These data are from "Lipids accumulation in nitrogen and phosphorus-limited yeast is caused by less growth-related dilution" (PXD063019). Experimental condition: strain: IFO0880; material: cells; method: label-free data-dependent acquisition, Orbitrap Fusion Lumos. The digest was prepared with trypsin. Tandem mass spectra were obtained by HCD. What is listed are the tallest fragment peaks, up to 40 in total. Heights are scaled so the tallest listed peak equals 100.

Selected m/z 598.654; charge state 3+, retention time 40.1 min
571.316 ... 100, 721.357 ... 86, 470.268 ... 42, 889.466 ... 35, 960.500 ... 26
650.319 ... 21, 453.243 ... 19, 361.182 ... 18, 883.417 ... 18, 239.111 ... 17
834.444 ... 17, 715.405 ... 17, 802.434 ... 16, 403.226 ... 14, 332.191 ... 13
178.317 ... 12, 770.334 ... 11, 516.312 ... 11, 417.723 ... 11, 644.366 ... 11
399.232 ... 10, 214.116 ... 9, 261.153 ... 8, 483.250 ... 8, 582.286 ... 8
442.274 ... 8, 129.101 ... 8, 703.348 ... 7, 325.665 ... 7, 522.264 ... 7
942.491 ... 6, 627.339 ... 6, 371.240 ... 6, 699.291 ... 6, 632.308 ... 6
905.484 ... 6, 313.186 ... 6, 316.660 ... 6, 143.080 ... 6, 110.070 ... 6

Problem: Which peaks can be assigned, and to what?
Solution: 261.153 y2 +NK, 332.191 y3 +A, 403.226 y4 +A, 516.312 y5 +L, 644.366 y6 +Q, 715.405 y7 +A, 802.434 y8 +S, 889.466 y9 +S, 960.500 y10 +A, 239.111 b2 +TH, 650.319 b7, 325.665 b7²⁺, 721.357 b8 +A, 361.182 b8²⁺, 834.444 b9 +I, 417.723 b9²⁺, 905.484 b10 +A, 453.243 b10²⁺, 129.101 y1-H2O, 627.339 y6-NH3, 942.491 y10-H2O, 632.308 b7-H2O, 316.660 b7-H2O²⁺, 703.348 b8-H2O, 143.080 internal AA, 313.186 internal AQL, 483.250 internal PAATAA, 110.070 imm. H

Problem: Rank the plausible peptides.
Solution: THPAATAAIASSAQLAANK
Certainty: confident
Not ruled out: none found

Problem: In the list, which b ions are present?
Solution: b2, b7, b8, b9 and b10.

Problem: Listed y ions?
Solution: y2, y3, y4, y5, y6, y7, y8, y9 and y10.

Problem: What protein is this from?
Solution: Large ribosomal subunit protein bL21m (FGENESH: predicted gene_16.161, A0A0K3CNU6, Rhodotorula toruloides), residues 179 to 197.